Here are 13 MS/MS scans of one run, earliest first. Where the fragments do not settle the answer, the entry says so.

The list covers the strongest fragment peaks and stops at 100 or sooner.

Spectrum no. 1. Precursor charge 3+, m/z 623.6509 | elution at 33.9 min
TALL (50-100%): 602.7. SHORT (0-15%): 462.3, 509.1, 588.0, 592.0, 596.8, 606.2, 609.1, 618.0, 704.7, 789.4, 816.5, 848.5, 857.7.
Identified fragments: none
Rank 1: [TMT6plex]-EFAVTM[Oxidation]RPTEASER
Probability: 60%

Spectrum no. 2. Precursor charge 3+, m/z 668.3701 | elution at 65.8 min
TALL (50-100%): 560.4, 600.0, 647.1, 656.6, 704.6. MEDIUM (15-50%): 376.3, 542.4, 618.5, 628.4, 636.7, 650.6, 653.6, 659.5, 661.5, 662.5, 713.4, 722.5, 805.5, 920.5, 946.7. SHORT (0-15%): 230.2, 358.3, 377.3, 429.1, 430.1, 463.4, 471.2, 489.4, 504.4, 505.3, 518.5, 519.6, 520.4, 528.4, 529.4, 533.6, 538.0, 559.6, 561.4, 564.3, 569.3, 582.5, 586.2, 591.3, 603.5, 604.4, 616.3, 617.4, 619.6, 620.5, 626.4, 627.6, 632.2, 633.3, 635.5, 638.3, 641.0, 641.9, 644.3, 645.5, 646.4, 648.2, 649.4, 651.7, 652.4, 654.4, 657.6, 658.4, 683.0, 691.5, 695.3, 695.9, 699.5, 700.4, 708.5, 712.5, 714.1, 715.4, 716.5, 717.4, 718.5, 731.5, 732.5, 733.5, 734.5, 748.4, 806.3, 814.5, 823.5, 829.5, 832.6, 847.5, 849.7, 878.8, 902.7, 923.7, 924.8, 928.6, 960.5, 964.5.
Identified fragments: {"376.3": "y_1", "463.4": "y_2", "560.4": "y_3", "661.5": "y_4", "748.4": "y_5", "805.5": "y_6", "920.5": "y_7", "529.4": "y_8(2+)", "823.5": "y_13(2+)", "505.3": "b_2", "618.5": "b_3", "731.5": "b_4", "832.6": "b_5", "946.7": "b_6", "600.0": "b_8(2+)", "628.4": "b_9(2+)", "722.5": "b_11(2+)", "928.6": "b_6-18", "542.4": "b_7(2+) or y_3-18", "713.4": "b_11-18(2+) or b_4-18", "662.5": "p-18(3+)", "377.3": "y_1 13C", "561.4": "y_3 13C", "732.5": "b_4 13C", "806.3": "y_6 13C"}
Rank 1: [TMT6plex]-QFILTNHDGSTPSK[TMT6plex]
Probability: 99%
Calculated mass: 2002.0889 Da
Source protein: Nuclear receptor subfamily 2 group C member 1 (NR2C1, P13056)

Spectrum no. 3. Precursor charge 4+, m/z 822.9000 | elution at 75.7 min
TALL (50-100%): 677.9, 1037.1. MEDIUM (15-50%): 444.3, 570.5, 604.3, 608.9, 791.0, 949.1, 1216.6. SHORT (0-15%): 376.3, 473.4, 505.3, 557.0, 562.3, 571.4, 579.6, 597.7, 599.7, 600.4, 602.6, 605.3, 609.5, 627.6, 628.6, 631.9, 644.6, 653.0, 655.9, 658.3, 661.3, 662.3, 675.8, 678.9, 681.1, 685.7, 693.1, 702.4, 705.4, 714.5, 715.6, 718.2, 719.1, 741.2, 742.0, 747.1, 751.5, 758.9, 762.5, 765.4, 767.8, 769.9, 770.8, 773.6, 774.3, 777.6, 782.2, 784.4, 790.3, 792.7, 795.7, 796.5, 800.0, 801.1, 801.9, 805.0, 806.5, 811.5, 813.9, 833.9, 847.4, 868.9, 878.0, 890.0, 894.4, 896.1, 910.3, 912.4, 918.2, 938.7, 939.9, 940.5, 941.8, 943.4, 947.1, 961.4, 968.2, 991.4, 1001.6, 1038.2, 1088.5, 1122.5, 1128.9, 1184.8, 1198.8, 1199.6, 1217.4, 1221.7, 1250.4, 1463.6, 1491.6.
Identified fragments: {"444.3": "y_4", "604.3": "y_5", "790.3": "y_6", "847.4": "y_7", "961.4": "y_8", "1216.6": "y_11", "608.9": "y_11(2+)", "811.5": "y_15(2+)", "628.6": "b_8(2+)", "677.9": "b_9(2+)", "791.0": "b_11(2+)", "878.0": "b_13(2+)", "1001.6": "b_15(2+)", "1037.1": "b_16(2+)", "1221.7": "b_20(2+)", "943.4": "y_8-18", "605.3": "y_5 13C", "1217.4": "y_11 13C"}
Rank 1: [TMT6plex]-SAK[TMT6plex]PQDAVVPESSSC[Carbamidomethyl]APSANGWC[Carbamidomethyl]PGDR
Probability: 99%
Calculated mass: 3287.5705 Da
Source protein: Ubiquitin carboxyl-terminal hydrolase 36 (USP36, Q9P275)

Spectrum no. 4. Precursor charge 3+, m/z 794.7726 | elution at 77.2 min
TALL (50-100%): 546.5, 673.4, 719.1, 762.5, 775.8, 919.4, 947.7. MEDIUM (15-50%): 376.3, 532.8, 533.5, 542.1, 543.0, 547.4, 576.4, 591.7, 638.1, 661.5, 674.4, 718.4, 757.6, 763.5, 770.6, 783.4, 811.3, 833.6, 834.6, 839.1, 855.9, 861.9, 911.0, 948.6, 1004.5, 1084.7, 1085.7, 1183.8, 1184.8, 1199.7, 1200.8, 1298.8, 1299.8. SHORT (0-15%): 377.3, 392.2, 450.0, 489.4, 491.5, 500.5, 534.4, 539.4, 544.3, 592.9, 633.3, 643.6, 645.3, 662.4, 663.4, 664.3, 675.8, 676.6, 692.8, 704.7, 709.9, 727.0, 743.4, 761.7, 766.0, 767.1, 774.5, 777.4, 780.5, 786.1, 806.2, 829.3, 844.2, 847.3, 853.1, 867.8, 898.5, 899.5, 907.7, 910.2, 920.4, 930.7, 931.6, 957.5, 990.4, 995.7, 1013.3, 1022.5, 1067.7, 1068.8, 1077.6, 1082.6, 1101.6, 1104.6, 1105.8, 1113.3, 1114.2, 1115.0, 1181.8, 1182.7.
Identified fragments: {"376.3": "y_1", "489.4": "y_2", "546.5": "y_3", "661.5": "y_4", "762.5": "y_5", "833.6": "y_6", "1084.7": "y_8", "543.0": "y_8(2+)", "1183.8": "y_9", "855.9": "y_14(2+)", "544.3": "b_3", "673.4": "b_4", "898.5": "b_6", "1199.7": "b_9", "1298.8": "b_10", "718.4": "b_11(2+)", "775.8": "b_12(2+)", "811.3": "b_13(2+)", "1004.5": "b_17(2+)", "1067.7": "y_8-17", "1082.6": "b_8-18", "1181.8": "b_9-18", "1182.7": "b_9-17", "947.7": "y_7 or b_16(2+)", "377.3": "y_1 13C", "547.4": "y_3 13C", "662.4": "y_4 13C", "674.4": "b_4 13C", "763.5": "y_5 13C", "834.6": "y_6 13C", "1085.7": "y_8 13C", "1200.8": "b_9 13C", "1299.8": "b_10 13C"}
Rank 1: [TMT6plex]-NSLEPQTTVVHNATDGIK[TMT6plex]
Probability: 99%
Calculated mass: 2381.2956 Da
Source protein: Isoform 9 of Calcium/calmodulin-dependent protein kinase type II subunit gamma (CAMK2G, Q13555-9)

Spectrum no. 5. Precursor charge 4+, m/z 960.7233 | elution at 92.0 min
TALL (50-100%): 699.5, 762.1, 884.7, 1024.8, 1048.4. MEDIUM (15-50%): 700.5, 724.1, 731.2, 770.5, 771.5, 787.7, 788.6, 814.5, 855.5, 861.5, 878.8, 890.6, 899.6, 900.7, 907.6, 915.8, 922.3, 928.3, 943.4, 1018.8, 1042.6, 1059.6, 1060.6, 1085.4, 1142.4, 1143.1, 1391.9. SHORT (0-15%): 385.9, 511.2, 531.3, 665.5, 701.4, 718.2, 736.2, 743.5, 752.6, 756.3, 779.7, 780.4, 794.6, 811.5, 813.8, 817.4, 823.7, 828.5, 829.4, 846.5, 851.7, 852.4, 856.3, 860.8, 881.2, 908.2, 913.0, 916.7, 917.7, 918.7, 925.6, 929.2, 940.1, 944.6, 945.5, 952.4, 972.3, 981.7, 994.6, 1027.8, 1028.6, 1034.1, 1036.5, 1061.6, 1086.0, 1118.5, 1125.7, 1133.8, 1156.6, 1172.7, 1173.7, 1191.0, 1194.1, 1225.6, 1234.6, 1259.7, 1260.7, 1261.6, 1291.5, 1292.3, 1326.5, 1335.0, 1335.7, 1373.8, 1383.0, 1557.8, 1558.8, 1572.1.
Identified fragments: {"699.5": "y_6", "770.5": "y_7", "385.9": "y_7(2+)", "899.6": "y_8", "1059.6": "y_9", "1172.7": "y_10", "1259.7": "y_11", "1373.8": "y_12", "1557.8": "y_14", "779.7": "y_14(2+)", "829.4": "b_5", "787.7": "b_12(2+)", "851.7": "b_13(2+)", "915.8": "b_14(2+)", "1085.4": "b_17(2+)", "724.1": "b_17(3+)", "1142.4": "b_18(2+)", "762.1": "b_18(3+)", "1291.5": "b_21(2+)", "861.5": "b_21(3+)", "752.6": "y_7-18", "1042.6": "y_9-17", "811.5": "b_5-18", "731.2": "b_11(2+) or y_13(2+)", "1191.0": "y_21(2+) or b_19(2+)", "700.5": "y_6 13C", "771.5": "y_7 13C", "1173.7": "y_10 13C", "1260.7": "y_11 13C"}
Rank 1: [TMT6plex]-RENLSPTSSQMIQQSHDNPSNSLC[Carbamidomethyl]EAPLNISR
Probability: 99%
Calculated mass: 3838.8529 Da
Source protein: Microcephalin (MCPH1, Q8NEM0)

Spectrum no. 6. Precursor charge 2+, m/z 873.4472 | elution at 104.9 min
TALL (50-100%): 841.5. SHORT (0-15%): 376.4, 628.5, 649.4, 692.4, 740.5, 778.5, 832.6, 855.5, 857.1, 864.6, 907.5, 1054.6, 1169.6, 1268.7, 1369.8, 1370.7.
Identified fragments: {"376.4": "y_1", "649.4": "y_3", "778.5": "y_4", "1054.6": "y_6", "692.4": "b_4", "1370.7": "b_9", "864.6": "p-18(2+)"}
Rank 1: [TMT6plex]-M[Oxidation]TVDFEEC[Carbamidomethyl]LK[TMT6plex]
Probability: 90%
Calculated mass: 1744.8781 Da
Source protein: Arf-GAP with coiled-coil, ANK repeat and PH domain-containing protein 2 (ACAP2, Q15057)

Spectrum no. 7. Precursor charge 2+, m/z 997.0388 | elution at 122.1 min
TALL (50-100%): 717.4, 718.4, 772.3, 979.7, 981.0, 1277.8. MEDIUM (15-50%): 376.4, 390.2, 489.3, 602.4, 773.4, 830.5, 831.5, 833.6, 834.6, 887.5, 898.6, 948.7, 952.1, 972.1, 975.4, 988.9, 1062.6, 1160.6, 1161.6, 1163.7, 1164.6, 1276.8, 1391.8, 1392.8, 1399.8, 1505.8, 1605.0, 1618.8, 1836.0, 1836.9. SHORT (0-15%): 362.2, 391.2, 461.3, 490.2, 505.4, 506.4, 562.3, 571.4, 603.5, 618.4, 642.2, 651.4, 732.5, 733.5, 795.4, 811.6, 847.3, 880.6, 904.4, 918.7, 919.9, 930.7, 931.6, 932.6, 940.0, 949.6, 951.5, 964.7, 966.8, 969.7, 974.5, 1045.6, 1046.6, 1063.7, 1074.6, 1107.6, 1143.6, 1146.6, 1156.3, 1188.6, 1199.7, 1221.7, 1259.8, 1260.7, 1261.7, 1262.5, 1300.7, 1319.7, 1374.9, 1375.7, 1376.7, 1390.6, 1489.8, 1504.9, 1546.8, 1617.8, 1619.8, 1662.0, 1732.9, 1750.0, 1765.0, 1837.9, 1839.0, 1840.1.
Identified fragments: {"376.4": "y_1", "505.4": "y_2", "618.4": "y_3", "732.5": "y_4", "833.6": "y_5", "948.7": "y_6", "1062.6": "y_7", "1163.7": "y_8", "1276.8": "y_9", "1391.8": "y_10", "1504.9": "y_11", "390.2": "b_1", "489.3": "b_2", "602.4": "b_3", "717.4": "b_4", "830.5": "b_5", "931.6": "b_6", "1160.6": "b_8", "1261.7": "b_9", "1375.7": "b_10", "1617.8": "b_12", "930.7": "y_6-18", "1146.6": "y_8-17", "1259.8": "y_9-17", "1374.9": "y_10-17", "1143.6": "b_8-17", "362.2": "a_1", "461.3": "a_2", "391.2": "b_1 13C", "490.2": "b_2 13C", "603.5": "b_3 13C", "718.4": "b_4 13C", "949.6": "y_6 13C", "1063.7": "y_7 13C"}
Rank 1: [TMT6plex]-C[Carbamidomethyl]VIDITNDTNLEK[TMT6plex]
Probability: 99%
Calculated mass: 1992.0603 Da
Source protein: Probable JmjC domain-containing histone demethylation protein 2C (JMJD1C, Q15652)

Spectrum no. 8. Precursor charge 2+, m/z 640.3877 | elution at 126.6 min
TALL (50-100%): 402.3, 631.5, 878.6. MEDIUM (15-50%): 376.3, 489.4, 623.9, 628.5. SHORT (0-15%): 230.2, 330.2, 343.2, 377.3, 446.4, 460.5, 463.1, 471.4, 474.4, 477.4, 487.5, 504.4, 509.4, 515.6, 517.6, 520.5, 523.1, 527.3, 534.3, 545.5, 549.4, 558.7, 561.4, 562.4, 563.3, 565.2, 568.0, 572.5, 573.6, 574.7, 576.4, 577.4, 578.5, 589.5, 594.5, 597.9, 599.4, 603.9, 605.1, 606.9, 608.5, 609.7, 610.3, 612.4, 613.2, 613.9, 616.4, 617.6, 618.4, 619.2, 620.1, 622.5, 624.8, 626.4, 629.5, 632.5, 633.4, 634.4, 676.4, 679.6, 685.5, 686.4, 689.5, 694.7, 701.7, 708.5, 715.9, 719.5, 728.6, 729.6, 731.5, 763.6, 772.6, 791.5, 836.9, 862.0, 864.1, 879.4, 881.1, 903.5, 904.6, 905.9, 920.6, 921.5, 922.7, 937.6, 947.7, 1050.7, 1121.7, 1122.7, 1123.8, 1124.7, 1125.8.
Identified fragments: {"376.3": "y_1", "489.4": "y_2", "618.4": "y_3", "731.5": "y_4", "878.6": "y_5", "402.3": "b_2", "549.4": "b_3", "791.5": "b_5", "904.6": "b_6", "471.4": "y_2-18", "634.4": "a_4", "631.5": "p-18(2+)", "377.3": "y_1 13C", "879.4": "y_5 13C"}
Rank 1: [TMT6plex]-DGFLELK[TMT6plex]
Probability: 85%
Calculated mass: 1278.7589 Da
Source protein: T-cell surface protein tactile (CD96, P40200)

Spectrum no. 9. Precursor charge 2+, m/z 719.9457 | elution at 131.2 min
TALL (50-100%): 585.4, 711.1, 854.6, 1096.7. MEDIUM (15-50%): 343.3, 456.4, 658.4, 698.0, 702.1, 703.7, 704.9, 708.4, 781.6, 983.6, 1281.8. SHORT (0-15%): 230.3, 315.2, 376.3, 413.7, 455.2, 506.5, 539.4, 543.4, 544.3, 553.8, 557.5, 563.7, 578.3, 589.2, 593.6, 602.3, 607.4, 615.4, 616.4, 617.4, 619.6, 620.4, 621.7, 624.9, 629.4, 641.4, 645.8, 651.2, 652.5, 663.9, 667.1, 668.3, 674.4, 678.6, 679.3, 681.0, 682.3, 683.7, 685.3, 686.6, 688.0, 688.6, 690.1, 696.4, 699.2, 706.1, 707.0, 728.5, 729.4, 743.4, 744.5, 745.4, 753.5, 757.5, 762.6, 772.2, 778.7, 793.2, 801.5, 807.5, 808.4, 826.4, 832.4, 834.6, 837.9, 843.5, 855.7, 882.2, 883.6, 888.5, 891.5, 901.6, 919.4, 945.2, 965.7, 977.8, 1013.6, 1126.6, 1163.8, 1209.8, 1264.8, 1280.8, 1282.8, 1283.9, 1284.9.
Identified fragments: {"658.4": "y_6", "757.5": "y_7", "854.6": "y_8", "983.6": "y_9", "1096.7": "y_10", "343.3": "b_1", "456.4": "b_2", "585.4": "b_3", "781.6": "b_5", "977.8": "b_7", "1163.8": "b_9", "1264.8": "b_10", "543.4": "y_5-18", "641.4": "y_6-17", "965.7": "y_9-18", "315.2": "a_1", "557.5": "a_3", "711.1": "p-18(2+)", "855.7": "y_8 13C"}
Rank 1: [TMT6plex]-LLEPVPVSVTR
Probability: 99%
Calculated mass: 1437.8758 Da
Source protein: Archaemetzincin-2 (AMZ2, Q86W34)

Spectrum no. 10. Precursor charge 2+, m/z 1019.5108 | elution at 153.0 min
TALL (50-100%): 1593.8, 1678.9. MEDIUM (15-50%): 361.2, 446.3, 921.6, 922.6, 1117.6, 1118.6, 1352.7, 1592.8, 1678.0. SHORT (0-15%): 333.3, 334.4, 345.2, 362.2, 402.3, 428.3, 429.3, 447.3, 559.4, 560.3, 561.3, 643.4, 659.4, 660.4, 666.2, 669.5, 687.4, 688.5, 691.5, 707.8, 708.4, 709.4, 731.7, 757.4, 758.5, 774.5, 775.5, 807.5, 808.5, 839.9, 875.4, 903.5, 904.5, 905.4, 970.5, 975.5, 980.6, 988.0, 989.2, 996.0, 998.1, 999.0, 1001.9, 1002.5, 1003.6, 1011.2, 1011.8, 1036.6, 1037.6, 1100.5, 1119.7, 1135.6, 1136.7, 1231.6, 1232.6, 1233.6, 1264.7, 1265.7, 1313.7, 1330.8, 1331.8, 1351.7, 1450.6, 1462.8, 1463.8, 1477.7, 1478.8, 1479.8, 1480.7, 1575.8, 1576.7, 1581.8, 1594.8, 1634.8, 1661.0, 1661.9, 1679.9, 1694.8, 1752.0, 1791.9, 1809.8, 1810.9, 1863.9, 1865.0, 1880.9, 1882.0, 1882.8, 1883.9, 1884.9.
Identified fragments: {"446.3": "y_4", "561.3": "y_5", "708.4": "y_6", "807.5": "y_7", "921.6": "y_8", "1036.6": "y_9", "1135.6": "y_10", "1264.7": "y_11", "1351.7": "y_12", "1678.0": "y_15", "361.2": "b_1", "559.4": "b_3", "687.4": "b_4", "774.5": "b_5", "903.5": "b_6", "1002.5": "b_7", "1117.6": "b_8", "1231.6": "b_9", "1330.8": "b_10", "1477.7": "b_11", "1592.8": "b_12", "429.3": "y_4-17", "904.5": "y_8-17", "1118.6": "y_10-17", "1462.8": "y_13-17", "669.5": "b_4-18", "757.4": "b_5-17", "1100.5": "b_8-17", "1313.7": "b_10-17", "1575.8": "b_12-17", "333.3": "a_1", "362.2": "b_1 13C", "447.3": "y_4 13C", "688.5": "b_4 13C", "709.4": "y_6 13C", "758.5": "b_5-17 13C", "808.5": "y_7 13C", "905.4": "y_8-17 13C", "1003.6": "b_7 13C", "1119.7": "y_10-17 13C", "1463.8": "y_13-17 13C", "1576.7": "b_12-17 13C"}
Rank 1: [TMT6plex]-MPTQSEVDNVFDTGLR
Probability: 99%
Calculated mass: 2037.0040 Da
Source protein: Autophagy-related protein 101 (ATG101, Q9BSB4)

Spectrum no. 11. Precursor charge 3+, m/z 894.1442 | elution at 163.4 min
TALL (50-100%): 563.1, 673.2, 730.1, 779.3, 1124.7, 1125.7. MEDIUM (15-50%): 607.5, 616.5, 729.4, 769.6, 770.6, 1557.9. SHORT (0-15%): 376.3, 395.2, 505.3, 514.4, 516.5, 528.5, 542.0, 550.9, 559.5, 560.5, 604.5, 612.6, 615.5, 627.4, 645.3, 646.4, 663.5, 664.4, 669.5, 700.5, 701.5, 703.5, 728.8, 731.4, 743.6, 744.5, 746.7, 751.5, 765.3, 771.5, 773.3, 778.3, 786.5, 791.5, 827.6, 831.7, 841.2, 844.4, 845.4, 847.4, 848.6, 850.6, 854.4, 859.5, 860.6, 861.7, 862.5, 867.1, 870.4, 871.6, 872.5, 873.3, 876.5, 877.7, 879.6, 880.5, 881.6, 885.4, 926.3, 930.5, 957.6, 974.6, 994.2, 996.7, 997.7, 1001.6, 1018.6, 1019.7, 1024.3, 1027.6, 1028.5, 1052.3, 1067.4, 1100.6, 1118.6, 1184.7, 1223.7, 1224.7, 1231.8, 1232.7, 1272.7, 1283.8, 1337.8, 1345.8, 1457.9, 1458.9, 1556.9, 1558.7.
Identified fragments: {"505.3": "y_4", "859.5": "y_8", "1027.6": "y_10", "1124.7": "y_11", "563.1": "y_11(2+)", "1223.7": "y_12", "612.6": "y_12(2+)", "559.5": "b_3", "1118.6": "b_8", "1231.8": "b_9", "616.5": "b_9(2+)", "673.2": "b_10(2+)", "1457.9": "b_11", "729.4": "b_11(2+)", "1556.9": "b_12", "779.3": "b_12(2+)", "827.6": "b_13(2+)", "1100.6": "b_8-18", "1125.7": "y_11 13C", "1232.7": "b_9 13C", "1458.9": "b_11 13C"}
Rank 1: [TMT6plex]-TDLDQQTSILIVPPAEPGAC[Carbamidomethyl]AVR
Probability: 90%
Calculated mass: 2679.4105 Da
Source protein: Rab proteins geranylgeranyltransferase component A 2 (CHML, P26374)

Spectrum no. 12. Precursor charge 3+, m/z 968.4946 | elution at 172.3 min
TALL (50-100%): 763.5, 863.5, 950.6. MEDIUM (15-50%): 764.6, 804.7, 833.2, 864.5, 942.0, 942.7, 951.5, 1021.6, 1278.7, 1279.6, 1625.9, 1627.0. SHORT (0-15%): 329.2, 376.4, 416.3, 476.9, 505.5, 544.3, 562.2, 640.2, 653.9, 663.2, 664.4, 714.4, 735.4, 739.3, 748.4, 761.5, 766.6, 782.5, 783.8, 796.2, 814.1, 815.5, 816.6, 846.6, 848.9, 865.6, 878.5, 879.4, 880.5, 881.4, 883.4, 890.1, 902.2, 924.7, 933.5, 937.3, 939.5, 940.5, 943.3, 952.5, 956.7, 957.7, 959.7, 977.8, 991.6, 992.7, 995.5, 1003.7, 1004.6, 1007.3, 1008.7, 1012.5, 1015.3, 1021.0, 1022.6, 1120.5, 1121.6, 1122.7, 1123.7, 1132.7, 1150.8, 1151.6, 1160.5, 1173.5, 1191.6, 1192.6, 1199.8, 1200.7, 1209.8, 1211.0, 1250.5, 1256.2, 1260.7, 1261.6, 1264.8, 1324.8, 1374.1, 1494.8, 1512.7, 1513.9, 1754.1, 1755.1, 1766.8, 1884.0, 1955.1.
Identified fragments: {"376.4": "y_1", "505.5": "y_2", "766.6": "y_4", "863.5": "y_5", "950.6": "y_6", "1021.6": "y_7", "1150.8": "y_8", "1278.7": "y_9", "1120.5": "y_18(2+)", "664.4": "b_4", "763.5": "b_5", "959.7": "b_7", "1122.7": "b_8", "562.2": "b_8(2+)", "1209.8": "b_9", "1324.8": "b_10", "1625.9": "b_13", "1754.1": "b_14", "942.0": "b_15(2+)", "1021.0": "b_17(2+)", "1264.8": "b_21(2+)", "846.6": "y_5-17", "1003.7": "y_7-18", "1132.7": "y_8-18", "1260.7": "y_9-18", "1494.8": "b_12-18", "804.7": "b_13-18(2+)", "764.6": "b_5 13C", "864.5": "y_5 13C", "951.5": "y_6 13C", "1123.7": "b_8 13C", "1211.0": "b_9 13C", "1755.1": "b_14 13C"}
Rank 1: [TMT6plex]-TDAFVPVYSDSTIQEASPNFEK[TMT6plex]
Probability: 99%
Calculated mass: 2902.4642 Da
Source protein: Ankyrin repeat domain-containing protein 12 (ANKRD12, Q6UB98)

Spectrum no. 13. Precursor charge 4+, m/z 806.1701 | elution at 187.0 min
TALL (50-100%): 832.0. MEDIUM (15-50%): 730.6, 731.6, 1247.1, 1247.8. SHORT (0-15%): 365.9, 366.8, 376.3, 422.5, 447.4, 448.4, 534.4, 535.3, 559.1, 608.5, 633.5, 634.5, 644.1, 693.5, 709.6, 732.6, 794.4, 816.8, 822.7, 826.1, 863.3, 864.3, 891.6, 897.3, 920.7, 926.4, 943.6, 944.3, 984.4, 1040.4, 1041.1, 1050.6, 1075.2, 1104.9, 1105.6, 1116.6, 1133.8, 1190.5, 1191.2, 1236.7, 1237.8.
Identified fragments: {"376.3": "y_1", "447.4": "y_2", "534.4": "y_3", "633.5": "y_4", "730.6": "y_5", "365.9": "y_5(2+)", "1116.6": "b_8", "926.4": "b_6-18", "1237.8": "b_20-18(2+)", "448.4": "y_2 13C", "535.3": "y_3 13C", "634.5": "y_4 13C", "731.6": "y_5 13C"}
Rank 1: [TMT6plex]-DIIEDEDGVAMPHQWLEGNLPVSAK[TMT6plex]
Probability: 90%
Calculated mass: 3220.6480 Da
Source protein: Diacylglycerol kinase eta (DGKH, Q86XP1)

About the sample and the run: The sample material stems from Homo sapiens. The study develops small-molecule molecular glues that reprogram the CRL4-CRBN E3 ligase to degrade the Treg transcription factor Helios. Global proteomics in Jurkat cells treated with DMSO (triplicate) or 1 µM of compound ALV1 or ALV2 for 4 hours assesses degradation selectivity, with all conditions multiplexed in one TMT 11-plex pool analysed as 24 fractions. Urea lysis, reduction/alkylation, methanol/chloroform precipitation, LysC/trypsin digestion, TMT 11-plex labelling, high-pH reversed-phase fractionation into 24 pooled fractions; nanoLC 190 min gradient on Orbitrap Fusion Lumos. Sample details: run type: fraction series; strain: Jurkat; material: cells; health: T-cell acute lymphoblastic leukemia cell line; time: 4 hours; tmt channels: vehicle (DMSO) x3, ALV1 1 µM, ALV2 1 µM; fraction: 14. Protein digestion was performed with trypsin. MS2 spectra: CID, acquired on Orbitrap Fusion Lumos. MS2 resolution: low (0.5 m/z tolerance).